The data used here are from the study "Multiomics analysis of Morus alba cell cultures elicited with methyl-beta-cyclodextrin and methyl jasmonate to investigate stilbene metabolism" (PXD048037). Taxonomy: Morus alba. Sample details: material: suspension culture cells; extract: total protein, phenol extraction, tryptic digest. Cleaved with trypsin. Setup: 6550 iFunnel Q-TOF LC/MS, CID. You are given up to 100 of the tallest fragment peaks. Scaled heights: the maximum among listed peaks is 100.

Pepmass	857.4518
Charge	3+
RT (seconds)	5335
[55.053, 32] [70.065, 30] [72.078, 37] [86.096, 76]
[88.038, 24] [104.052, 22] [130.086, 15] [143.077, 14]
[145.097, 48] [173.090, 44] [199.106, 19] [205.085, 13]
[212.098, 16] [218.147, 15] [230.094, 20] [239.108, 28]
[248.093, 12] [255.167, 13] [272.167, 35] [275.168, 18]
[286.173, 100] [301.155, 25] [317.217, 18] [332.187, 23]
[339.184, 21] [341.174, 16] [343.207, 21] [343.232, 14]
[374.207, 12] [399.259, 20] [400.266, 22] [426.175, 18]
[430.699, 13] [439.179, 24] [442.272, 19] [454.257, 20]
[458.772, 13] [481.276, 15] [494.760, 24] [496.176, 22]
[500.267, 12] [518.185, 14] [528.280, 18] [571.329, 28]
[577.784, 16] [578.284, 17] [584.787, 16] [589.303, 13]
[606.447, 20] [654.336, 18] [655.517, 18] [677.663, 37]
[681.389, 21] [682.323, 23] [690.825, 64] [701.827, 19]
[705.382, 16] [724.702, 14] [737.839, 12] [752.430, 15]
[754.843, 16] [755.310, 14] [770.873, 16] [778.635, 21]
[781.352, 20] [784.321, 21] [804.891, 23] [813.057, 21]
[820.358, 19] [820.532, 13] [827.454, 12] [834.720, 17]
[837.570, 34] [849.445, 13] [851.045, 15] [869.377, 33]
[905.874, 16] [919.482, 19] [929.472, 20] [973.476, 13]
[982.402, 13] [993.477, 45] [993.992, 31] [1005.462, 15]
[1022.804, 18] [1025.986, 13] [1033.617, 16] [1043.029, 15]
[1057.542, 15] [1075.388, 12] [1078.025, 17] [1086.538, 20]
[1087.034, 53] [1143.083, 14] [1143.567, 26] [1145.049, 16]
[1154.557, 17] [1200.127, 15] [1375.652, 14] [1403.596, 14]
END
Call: TALLSVQALLSAPEPDDPQDAVVAK, carrying a sodium ion in place of a proton (+21.982 Da) at an undetermined site (40%)
Ion assignments: 70.065 -> imm(P), 72.078 -> imm(V), 86.096 -> imm(L/I), 88.038 -> imm(D), 130.086 -> y1-NH3, 145.097 -> a2, 173.090 -> b2, 218.147 -> y2, 286.173 -> b3, 317.217 -> y3, 399.259 -> b4, 577.784 -> y11 2+, 578.284 -> y11 2+ isotope, 701.827 -> y13 2+, 827.454 -> y8, 929.472 -> y18 2+, 993.477 -> y19 2+, 1043.029 -> y20 2+, 1078.025 -> y21-NH3 2+, 1086.538 -> y21 2+, 1143.083 -> y22 2+, 1154.557 -> y11